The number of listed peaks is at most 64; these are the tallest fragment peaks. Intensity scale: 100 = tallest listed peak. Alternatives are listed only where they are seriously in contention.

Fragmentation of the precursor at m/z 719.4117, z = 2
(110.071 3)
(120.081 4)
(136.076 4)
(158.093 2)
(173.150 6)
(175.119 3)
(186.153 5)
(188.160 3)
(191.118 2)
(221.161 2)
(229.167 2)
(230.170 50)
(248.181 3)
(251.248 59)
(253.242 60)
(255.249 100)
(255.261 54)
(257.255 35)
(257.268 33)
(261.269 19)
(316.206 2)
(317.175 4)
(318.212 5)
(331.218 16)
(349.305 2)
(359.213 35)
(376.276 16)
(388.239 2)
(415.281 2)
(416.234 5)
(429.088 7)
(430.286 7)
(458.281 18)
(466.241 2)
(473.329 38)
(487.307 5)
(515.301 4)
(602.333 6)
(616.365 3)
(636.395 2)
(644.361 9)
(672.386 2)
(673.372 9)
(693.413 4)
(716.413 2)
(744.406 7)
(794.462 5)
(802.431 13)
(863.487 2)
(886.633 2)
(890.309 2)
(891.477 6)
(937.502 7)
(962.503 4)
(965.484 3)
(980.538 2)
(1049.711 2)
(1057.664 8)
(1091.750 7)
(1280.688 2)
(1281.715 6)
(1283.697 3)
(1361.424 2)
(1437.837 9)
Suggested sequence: (tmt)-EVWTGYPK(tmt)
Reliability: 99%
Molecular formula: C63[13C]8H106N12[15N]2O17; Monoisotopic mass: 1436.8069 Da; Cleavages seen: 7 of 7; Precursor neutral mass: 1436.809 Da; Order not shown by the fragments: none
Peak identities:
* 230.170 = whole tag
* 473.329 = y2
* 359.213 = b1
* 458.281 = b2
* 331.218 = a1
* 376.276 = y1
* 802.431 = b5
* 644.361 = b3
* 430.286 = a2
* 937.502 = a6
* 794.462 = y5
* 693.413 = y4
* 136.076 = Imm-Y
* 616.365 = a3
* 965.484 = b6
* 980.538 = y6
* 636.395 = y3

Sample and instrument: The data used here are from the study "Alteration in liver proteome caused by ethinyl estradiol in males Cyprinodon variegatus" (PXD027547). In terms of species, the sample is from Cyprinodon variegatus. Sample conditions: run type: fraction series; material: liver; sex: male; TMT mix: 5 ethinyl estradiol 100 ng/L pools and 5 solvent control (DMSO) pools; time: 7 days exposure. The digestion used trypsin. The instrument used was LTQ Orbitrap Elite.